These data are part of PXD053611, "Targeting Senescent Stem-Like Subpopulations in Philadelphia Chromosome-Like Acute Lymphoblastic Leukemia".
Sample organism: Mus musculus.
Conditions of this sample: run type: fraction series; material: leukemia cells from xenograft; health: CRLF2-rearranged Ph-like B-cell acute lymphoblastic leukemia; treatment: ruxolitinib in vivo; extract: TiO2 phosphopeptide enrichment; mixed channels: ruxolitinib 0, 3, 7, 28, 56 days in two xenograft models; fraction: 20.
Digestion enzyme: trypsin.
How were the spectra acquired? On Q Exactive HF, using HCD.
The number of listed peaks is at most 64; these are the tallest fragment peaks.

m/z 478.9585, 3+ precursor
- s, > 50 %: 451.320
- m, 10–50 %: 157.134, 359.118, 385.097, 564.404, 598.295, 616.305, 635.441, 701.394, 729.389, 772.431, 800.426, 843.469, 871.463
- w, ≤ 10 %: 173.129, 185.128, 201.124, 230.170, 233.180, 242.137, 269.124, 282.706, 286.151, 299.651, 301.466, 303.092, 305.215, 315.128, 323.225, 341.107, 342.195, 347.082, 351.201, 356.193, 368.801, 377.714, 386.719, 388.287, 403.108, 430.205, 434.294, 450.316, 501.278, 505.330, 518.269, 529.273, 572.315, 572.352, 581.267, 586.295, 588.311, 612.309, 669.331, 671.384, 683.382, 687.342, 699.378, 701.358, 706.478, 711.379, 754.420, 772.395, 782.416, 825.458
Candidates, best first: {"ERSGVSLAALK[+304.2071]": "99%"}
Calculated monoisotopic mass: 1433.8527 Da
Error: +0.7 ppm
Bond coverage: 8 of 10
Fragment assignments:
m/z 451.320: y1
m/z 564.404: y2
m/z 729.389: b7
m/z 616.305: b6
m/z 843.469: a9
m/z 598.295: b6-H2O
m/z 800.426: b8
m/z 701.394: a7
m/z 772.431: a8
m/z 871.463: b9
m/z 635.441: y3
m/z 157.134: int(LA-CO)
m/z 305.215: cleaved tag
m/z 588.311: a6
m/z 501.278: a5
m/z 269.124: b2-NH3
m/z 173.129: int(SL-CO)
m/z 529.273: b5
m/z 286.151: b2
m/z 711.379: b7-H2O
m/z 185.128: int(LA)
m/z 430.205: b4
m/z 782.416: b8-H2O
m/z 356.193: b7-H2O++
m/z 201.124: int(SL)
m/z 299.651: b6-H2O++
m/z 434.294: y1-NH3
m/z 282.706: y2++
m/z 706.478: y4